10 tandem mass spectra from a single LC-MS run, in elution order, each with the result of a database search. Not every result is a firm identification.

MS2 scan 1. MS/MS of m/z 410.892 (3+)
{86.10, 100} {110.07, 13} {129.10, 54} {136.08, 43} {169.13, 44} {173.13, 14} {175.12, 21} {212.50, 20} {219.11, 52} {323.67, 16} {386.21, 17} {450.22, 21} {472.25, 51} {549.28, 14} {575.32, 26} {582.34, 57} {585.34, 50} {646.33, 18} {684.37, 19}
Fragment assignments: 86.10: imm. L/I; 175.12: y1; 323.67: y5++; 386.21: y3-CH4SO; 450.22: y3; 472.25: b5; 549.28: y4; 582.34: y5-CH4SO; 585.34: b6; 646.33: y5
Leading candidate: KGQTGLPVQM[Oxidation]R
Conf.: 0.99

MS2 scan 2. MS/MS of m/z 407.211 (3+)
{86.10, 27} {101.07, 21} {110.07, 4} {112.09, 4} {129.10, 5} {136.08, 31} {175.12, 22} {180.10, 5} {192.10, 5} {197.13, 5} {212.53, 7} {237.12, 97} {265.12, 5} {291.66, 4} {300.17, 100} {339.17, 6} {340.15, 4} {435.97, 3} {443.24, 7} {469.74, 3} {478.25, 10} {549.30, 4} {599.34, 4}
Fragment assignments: 86.10: imm. L/I; 101.07: imm. Q; 112.09: imm. R-NH3; 136.08: imm. Y; 175.12: y1; 237.12: a2; 265.12: b2; 291.66: y5-NH3++; 300.17: y5++; 469.74: y8-NH3++; 478.25: y8++; 599.34: y5
Leading candidate: TYQLDPGNRR
Conf.: 0.90

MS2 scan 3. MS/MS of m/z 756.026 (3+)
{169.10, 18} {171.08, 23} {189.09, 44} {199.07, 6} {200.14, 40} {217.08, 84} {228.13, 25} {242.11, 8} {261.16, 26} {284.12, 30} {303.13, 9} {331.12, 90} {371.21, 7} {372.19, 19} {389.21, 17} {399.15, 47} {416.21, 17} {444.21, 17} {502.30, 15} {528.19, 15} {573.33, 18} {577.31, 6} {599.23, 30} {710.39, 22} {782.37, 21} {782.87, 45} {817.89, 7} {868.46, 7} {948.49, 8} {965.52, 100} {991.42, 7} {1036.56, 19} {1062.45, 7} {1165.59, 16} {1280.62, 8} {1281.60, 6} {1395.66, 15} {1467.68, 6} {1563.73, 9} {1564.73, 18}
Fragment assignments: 169.10: int. AP; 189.09: a2; 199.07: b2-H2O; 200.14: int. NL-CO; 217.08: b2; 228.13: int. NL; 261.16: y2; 284.12: int. PAD; 303.13: a3; 331.12: b3; 371.21: y3-H2O; 372.19: y3-NH3; 389.21: y3; 399.15: int. PADD; 416.21: a4; 444.21: b4; 502.30: y4; 528.19: int. PADDE; 573.33: y5; 577.31: int. PSAHAI; 599.23: int. PADDEA; 710.39: y6; 782.37: y15++; 817.89: y16++; 868.46: y8; 948.49: y9-NH3; 965.52: y9; 1036.56: y10; 1165.59: y11; 1280.62: y12; 1395.66: y13; 1563.73: y15
Leading candidate: SENLSTAPADDEAPSAHAIQNK
Conf.: 0.99
From protein: Leucine--tRNA ligase (leuS, A0A4Y4B777)

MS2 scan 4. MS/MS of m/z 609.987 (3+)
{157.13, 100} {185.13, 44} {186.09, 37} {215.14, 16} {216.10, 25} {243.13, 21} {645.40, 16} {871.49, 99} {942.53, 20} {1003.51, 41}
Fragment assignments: 157.13: a2; 185.13: b2; 215.14: int. TL; 216.10: int. SQ; 243.13: int. IE; 645.40: y6; 871.49: y8; 942.53: y9
Leading candidate: AIIEESQDAPEGTLARK
Conf.: 0.90

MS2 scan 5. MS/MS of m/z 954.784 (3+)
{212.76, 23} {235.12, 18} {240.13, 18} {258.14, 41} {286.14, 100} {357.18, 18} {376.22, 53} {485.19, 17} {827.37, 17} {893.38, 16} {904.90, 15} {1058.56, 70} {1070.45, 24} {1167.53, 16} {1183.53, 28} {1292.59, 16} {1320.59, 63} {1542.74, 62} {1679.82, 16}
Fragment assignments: 258.14: a3; 286.14: b3; 357.18: b4; 376.22: y3; 1058.56: y9; 1070.45: b10; 1183.53: b11; 1292.59: a12; 1320.59: b12; 1542.74: y13; 1679.82: y14
Leading candidate: DGLAADEHNFLHPEEEPHTAYLTQK
Conf.: 0.90

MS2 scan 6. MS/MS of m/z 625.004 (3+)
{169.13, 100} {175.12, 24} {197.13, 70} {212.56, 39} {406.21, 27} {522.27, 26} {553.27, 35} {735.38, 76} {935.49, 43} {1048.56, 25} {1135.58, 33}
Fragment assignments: 169.13: a2; 175.12: y1; 197.13: b2; 522.27: y4; 735.38: y6; 935.49: y8; 1048.56: y9
Leading candidate: VPVFTGHSLSINVEFAR
Conf.: 0.90

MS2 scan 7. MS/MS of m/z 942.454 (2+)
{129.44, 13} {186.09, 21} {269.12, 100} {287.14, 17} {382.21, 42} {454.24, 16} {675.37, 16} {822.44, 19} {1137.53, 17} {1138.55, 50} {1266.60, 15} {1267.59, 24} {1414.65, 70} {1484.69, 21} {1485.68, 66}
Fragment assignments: 186.09: b2; 269.12: b3-H2O; 287.14: b3; 382.21: b4-H2O; 454.24: b5-NH3; 675.37: y6; 822.44: y7; 1137.53: y10; 1266.60: y11; 1484.69: y13
Leading candidate: NATIAFEGEEFGLTEQK
Conf.: 0.90

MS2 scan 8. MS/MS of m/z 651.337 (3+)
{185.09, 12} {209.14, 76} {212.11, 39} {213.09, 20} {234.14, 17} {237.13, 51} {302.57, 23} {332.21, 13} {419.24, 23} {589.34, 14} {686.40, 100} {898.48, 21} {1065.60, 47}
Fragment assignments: 419.24: y3; 589.34: y5; 686.40: y6; 898.48: y8
Leading candidate: VAPPTINMTEPDPAVPFR
Conf.: 0.60

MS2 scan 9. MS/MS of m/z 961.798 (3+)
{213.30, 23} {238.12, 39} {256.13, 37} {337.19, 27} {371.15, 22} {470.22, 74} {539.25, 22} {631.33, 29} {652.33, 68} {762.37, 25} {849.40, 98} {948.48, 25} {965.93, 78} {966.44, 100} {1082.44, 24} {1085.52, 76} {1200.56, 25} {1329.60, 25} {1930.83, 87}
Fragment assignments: 238.12: int. PAS-H2O; 256.13: int. PAS; 470.22: int. PASVD; 631.33: y6; 762.37: y7; 849.40: y8; 948.48: y9; 965.93: y18++; 966.44: y18++ iso1; 1085.52: y10; 1200.56: y11; 1329.60: y12; 1930.83: y18
Leading candidate: LAVPASVDSIPSSAMQEDHVSMGWAAAR
Conf.: 0.90

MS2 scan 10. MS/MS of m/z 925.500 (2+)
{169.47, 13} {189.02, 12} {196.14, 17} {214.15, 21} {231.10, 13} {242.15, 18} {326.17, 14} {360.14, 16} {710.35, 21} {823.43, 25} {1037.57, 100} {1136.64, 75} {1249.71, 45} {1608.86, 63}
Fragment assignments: 214.15: a2; 231.10: int. TE; 242.15: b2; 326.17: b3-NH3; 360.14: int. TEE; 710.35: y6; 823.43: y7; 1037.57: y9; 1136.64: y10; 1249.71: y11; 1608.86: y14
Leading candidate: QLTEELVTLLAYEATR
Conf.: 0.90

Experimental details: This one is from Microbacterium sp. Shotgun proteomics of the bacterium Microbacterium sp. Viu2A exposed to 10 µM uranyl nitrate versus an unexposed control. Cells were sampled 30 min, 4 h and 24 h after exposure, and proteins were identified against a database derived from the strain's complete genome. Sample conditions: strain: Viu2A. Proteins were cut into peptides with trypsin. The experiment used Q Exactive HF as its mass spectrometer.